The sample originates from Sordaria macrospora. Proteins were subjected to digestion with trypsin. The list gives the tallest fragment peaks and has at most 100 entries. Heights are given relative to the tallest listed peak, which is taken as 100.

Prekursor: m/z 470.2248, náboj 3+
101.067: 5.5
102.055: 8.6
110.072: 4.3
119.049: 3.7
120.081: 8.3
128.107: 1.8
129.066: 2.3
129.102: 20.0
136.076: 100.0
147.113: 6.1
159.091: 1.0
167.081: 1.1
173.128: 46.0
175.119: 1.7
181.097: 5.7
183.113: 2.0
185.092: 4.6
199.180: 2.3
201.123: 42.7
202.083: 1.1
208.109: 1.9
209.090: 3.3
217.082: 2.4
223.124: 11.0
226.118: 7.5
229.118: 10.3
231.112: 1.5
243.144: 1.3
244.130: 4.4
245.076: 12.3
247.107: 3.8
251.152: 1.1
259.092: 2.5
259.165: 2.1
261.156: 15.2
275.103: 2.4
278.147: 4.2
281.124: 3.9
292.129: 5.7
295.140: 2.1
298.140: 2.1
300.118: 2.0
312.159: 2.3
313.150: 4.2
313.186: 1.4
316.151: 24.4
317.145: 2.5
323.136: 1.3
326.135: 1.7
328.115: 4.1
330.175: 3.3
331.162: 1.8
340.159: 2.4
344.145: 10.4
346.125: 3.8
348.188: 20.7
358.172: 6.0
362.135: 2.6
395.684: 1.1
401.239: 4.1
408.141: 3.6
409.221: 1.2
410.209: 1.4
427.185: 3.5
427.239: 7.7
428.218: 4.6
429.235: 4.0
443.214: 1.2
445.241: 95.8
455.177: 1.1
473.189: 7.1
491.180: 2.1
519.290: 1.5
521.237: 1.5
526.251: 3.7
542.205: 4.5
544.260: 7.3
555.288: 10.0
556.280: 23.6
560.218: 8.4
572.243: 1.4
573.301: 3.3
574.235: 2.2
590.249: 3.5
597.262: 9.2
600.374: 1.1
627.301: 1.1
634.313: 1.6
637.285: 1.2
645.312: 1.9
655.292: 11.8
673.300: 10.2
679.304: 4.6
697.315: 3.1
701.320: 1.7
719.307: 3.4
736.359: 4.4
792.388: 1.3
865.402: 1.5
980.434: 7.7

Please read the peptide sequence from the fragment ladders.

The precursor at m/z 470.2248 with charge 3+ has a neutral mass of 1407.653 Da.

The y-ion series, read from the C-terminus, with a start of 19.018 (water plus a proton):
y1 147.113: +128.095 = K
y2 261.156: +114.043 = N
y3 348.188: +87.032 = S
y4 445.241: +97.053 = P
y5 573.301: +128.060 = Q
y6 736.359: +163.058 = Y
y7 865.402: +129.043 = E
y8 980.434: +115.032 = D
Delta (MH+ - last y): 428.23 = residues left unassigned

b ladder, read from the N-terminal end, beginning with a proton (1.007):
b2 201.123: +200.116 = possibly L/I + S, or T + V
b3 316.151: +115.028 = D
b4 429.235: +113.084 = L/I
b5 544.260: +115.025 = D
b6 673.300: +129.040 = E

Together the steps give {200.116}DLDEYQPSNK, with each open stretch written as its mass. Each L may be isoleucine.

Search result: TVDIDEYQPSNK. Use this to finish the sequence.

200.116: TV, 200.116 by calculation
The peptide's calculated mass is 1407.652 Da.

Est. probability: 99%
Ions assigned: imm. E = 102.055 | y1-18 = 129.102 | imm. Y = 136.076 | y1 = 147.113 | internal PS-18 = 167.081 | a2 = 173.128 | b2-18 = 183.113 | internal PS = 185.092 | b2 = 201.123 | internal SN = 202.083 | internal DE-28 = 217.082 | y4(2+) = 223.124 | internal QP = 226.118 | internal DI = 229.118 | y2-18 = 243.144 | y2-17 = 244.130 | internal DE = 245.076 | y2 = 261.156 | y5-18(2+) = 278.147 | internal YQ = 292.129 | internal QPS-18 = 295.140 | b3-18 = 298.140 | internal QPS = 313.150 | b3 = 316.151 | y3-18 = 330.175 | y3-17 = 331.162 | internal DID = 344.145 | y3 = 348.188 | a4 = 401.239 | internal DEY = 408.141 | y4-17 = 428.218 | b4 = 429.235 | internal VDID = 443.214 | y4 = 445.241 | internal DIDE = 473.189 | b5-18 = 526.251 | b5 = 544.260 | y5-18 = 555.288 | y5-17 = 556.280 | y5 = 573.301 | y11-18(2+) = 645.312 | b6-18 = 655.292 | b6 = 673.300 | y6 = 736.359 | y7 = 865.402 | y8 = 980.434